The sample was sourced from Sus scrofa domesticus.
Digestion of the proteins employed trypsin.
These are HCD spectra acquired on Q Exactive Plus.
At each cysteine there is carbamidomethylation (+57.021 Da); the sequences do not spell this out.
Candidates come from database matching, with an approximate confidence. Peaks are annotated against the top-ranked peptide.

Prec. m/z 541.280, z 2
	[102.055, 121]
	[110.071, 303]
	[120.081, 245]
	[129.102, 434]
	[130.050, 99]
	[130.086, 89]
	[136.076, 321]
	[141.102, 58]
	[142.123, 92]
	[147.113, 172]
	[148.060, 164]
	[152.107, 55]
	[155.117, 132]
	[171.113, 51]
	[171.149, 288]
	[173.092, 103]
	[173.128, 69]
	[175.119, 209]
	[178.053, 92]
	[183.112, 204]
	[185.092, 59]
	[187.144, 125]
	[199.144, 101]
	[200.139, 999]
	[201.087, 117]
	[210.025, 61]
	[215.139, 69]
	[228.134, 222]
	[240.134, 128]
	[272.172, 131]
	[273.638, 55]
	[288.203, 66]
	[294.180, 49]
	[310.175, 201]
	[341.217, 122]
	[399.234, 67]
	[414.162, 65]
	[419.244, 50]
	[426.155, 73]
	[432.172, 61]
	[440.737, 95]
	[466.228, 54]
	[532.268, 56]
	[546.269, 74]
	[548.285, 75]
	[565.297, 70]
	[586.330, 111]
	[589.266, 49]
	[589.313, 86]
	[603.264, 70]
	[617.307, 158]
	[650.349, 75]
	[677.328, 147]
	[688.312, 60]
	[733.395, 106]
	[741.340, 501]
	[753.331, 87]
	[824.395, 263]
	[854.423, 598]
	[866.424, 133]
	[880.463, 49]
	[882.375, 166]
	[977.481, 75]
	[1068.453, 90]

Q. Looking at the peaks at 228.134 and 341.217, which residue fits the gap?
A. The spacing comes out at 113.083. That corresponds to leucine or isoleucine (L/I), residue mass 113.084.

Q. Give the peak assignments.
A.
- 102.06: imm(E)
- 129.10: y1-18
- 130.09: y1-17
- 136.08: imm(Y)
- 147.11: y1
- 200.14: a2
- 228.13: b2
- 310.18: y2
- 341.22: b3
- 432.17: int SNTE
- 532.27: precursor-18^2
- 741.34: y6
- 854.42: y7

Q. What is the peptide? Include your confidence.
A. NLLSNTEYK, 0.90

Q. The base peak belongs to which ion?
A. The annotation at m/z 200.139 is a2, which stands for the first 2 residues (NL), charge 1+, minus CO.

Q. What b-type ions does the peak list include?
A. b2 and b3.

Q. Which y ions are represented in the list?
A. y1, y2, y6 and y7.